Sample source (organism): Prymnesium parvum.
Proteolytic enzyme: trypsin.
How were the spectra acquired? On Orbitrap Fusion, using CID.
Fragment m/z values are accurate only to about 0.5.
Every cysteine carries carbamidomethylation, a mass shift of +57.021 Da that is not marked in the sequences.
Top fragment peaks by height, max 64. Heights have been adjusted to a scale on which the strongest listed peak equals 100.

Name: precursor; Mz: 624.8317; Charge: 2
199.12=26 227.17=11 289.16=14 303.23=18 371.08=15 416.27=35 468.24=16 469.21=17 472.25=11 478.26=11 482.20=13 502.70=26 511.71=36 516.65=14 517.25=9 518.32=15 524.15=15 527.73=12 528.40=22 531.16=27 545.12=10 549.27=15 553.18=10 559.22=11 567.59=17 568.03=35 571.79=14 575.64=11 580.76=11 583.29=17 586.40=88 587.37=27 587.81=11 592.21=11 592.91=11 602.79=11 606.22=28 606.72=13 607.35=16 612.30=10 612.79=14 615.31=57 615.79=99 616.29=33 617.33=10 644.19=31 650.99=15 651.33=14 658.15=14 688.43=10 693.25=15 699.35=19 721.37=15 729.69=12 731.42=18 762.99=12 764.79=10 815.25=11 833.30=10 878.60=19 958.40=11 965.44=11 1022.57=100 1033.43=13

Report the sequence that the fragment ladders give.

The precursor, m/z 624.8317 with charge state 2+, has neutral mass 1247.649 Da.

y series from the C-terminal end, starting value H2O + H+ (19.018):
y2 303.23: +284.21 = a mass that would fit F + H, or H + M(+15.99), or K/Q + R
y3 416.27: +113.04 = L/I
y5 644.19: +227.92 = a mass that would fit D + L/I, or E + V, or M + P, or N + N
y6 731.42: +87.23 = S
y7 878.60: +147.18 = a mass that would fit F, or M(+15.99)
y8 965.44: +86.84 = S
y9 1022.57: +57.13 = G
Between the last y ion and the whole peptide (MH+): 226.09 = a mass that would fit E + P, or L/I + L/I

b ladder, read from the N-terminal end, beginning with a proton (1.007):
b2 227.17: +226.16 = a mass that would fit E + P, or L/I + L/I
b4 371.08: +143.91 = a mass that would fit G + S
b5 518.32: +147.24 = a mass that would fit F, or M(+15.99)
b ion 833.30: +314.98 = a mass that would fit E + W
Remaining mass between the last b ion and MH+ - H2O: 397.35 = an unassigned stretch

What the steps support is [226.16 Da]GS[147.24 Da]S[227.92 Da]L[284.21 Da]; they leave the rest open. L = Leu or Ile.

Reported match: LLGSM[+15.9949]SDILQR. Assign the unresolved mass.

226.16: LL, 226.168 by calculation
147.24: M[+15.9949], 147.035 by calculation
227.92: DI, 228.111 by calculation
284.21: QR, 284.160 by calculation
Peptide mass: 1247.654 Da (calculated).

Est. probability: 99%
Fragment ions:
- 199.12: a2
- 227.17: b2
- 303.23: y2
- 371.08: b4
- 416.27: y3
- 511.71: y9++
- 518.32: b5
- 615.79: precursor-H2O++
- 644.19: y5
- 731.42: y6
- 833.30: b8
- 878.60: y7
- 965.44: y8
- 1022.57: y9